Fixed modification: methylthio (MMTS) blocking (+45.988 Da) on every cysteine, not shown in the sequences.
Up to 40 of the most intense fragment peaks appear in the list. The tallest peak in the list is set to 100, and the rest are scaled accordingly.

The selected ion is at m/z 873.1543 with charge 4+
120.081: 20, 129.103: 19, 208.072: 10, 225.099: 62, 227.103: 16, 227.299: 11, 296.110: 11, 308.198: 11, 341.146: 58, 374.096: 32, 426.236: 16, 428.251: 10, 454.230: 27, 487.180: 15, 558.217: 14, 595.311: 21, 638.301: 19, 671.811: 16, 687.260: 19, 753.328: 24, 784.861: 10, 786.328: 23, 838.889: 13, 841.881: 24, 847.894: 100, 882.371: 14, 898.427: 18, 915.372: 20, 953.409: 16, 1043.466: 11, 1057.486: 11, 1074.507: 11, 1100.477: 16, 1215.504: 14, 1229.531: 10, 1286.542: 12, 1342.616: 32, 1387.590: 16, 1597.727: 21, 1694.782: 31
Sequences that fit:
1. SHCIAEVEKDAIPENLPPLTADFAEDKDVCK (confidence 99%)
Formula: C149H237N37O51S4
Bond coverage: 23 of 30
Protein: Albumin (ALB, P02769)
Species: Bos taurus
Precursor neutral mass: 3488.588 Da
Order not shown by the fragments: S1-H2, D10-A11, P13-E14, P18-L19, K27-V29, C30-K31
Ions assigned: y15^2 = 847.894; b2 = 225.099; PEN internal = 341.146; b12 = 1342.616; b3 = 374.096; y15 = 1694.782; IPEN internal = 454.230; b15^2 = 841.881; y6 = 753.328; b7 = 786.328; PPLTAD internal = 595.311; y14 = 1597.727; b8 = 915.372; immonium F = 120.081; y5 = 638.301; b6 = 687.260; y1-18 = 129.103; b16^2 = 898.427; PE internal = 227.103; y9 = 1100.477; y12 = 1387.590; y8 = 953.409; b12^2 = 671.811; b4 = 487.180; y10 = 1215.504; y7 = 882.371; b5 = 558.217; y15-18^2 = 838.889; y11 = 1286.542; y2 = 296.110; y19^2 = 1074.507; LPP internal = 308.198; b9 = 1043.466; b14^2 = 784.861; KDAI internal = 428.251; b11 = 1229.531

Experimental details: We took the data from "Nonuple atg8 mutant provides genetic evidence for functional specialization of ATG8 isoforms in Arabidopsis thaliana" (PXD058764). The sample derives from Arabidopsis thaliana. The proteins underwent trypsin digestion. Which instrument and fragmentation? Orbitrap Exploris 480 and HCD.